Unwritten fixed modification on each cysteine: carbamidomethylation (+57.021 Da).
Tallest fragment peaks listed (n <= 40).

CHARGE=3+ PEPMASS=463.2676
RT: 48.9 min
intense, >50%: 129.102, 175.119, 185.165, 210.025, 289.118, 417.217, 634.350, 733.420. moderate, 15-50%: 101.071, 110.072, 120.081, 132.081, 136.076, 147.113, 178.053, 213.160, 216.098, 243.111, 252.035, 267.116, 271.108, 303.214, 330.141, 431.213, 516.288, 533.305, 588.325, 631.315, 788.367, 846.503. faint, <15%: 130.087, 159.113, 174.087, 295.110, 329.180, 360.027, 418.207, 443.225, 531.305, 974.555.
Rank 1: LVNSQLVTTEKR
Conf.: 99%
Monoisotopic mass: 1386.7831 Da
Intensity explained: 43%
Bond coverage: 9 of 11
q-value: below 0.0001
Measured neutral mass: 1386.781 Da
Annotation: Q immonium (101.071) | y1 (175.119) | a2 (185.165) | b2 (213.160) | y2 (303.214) | int SQL (329.180) | int NSQ (330.141) | int VTTE (431.213) | int NSQL (443.225) | y9(2+) (531.305) | y4 (533.305) | y10(2+) (588.325) | y5 (634.350) | y6 (733.420) | y7 (846.503) | y8 (974.555)

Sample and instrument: Origin (species): Mus musculus. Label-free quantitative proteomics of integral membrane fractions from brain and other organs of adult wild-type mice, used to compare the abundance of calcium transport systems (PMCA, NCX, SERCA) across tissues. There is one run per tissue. The sample: genotype: wild type; material: spleen; extract: integral membrane fraction (carbonate-extracted); time: adult. Cleaved with trypsin.